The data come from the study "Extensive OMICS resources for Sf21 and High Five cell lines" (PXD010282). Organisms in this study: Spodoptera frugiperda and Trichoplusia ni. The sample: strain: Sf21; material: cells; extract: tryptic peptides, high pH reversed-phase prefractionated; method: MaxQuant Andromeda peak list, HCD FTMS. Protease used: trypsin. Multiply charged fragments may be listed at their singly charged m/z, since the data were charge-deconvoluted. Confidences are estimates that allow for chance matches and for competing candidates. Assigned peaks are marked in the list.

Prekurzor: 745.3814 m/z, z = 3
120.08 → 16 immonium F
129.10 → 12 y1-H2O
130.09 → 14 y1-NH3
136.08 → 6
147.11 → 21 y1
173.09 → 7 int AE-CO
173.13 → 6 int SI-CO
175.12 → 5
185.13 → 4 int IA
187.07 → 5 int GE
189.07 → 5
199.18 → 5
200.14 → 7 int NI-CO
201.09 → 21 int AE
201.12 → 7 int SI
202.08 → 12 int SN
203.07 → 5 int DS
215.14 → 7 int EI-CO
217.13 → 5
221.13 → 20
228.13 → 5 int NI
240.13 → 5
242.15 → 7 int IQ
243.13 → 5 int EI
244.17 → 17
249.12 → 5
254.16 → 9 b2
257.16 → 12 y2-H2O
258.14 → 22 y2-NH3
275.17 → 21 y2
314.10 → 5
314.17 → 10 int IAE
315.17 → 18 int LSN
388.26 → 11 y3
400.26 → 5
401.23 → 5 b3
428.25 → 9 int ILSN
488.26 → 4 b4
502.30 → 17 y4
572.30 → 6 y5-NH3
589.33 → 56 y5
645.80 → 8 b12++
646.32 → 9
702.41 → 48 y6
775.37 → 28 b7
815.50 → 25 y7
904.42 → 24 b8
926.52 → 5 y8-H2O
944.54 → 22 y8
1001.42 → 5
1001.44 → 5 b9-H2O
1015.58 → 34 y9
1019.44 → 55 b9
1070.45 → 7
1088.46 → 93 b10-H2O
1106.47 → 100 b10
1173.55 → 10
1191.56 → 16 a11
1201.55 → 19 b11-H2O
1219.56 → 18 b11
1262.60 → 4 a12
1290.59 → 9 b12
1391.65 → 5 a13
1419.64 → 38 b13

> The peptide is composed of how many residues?
Number of residues: 20.

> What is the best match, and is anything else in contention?
RPFSTGEEDSIAEILSNIQK
Assignment confidence: 0.99

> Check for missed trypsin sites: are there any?
It has none.

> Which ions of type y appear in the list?
y1, y2, y3, y4, y5, y6, y7, y8 and y9.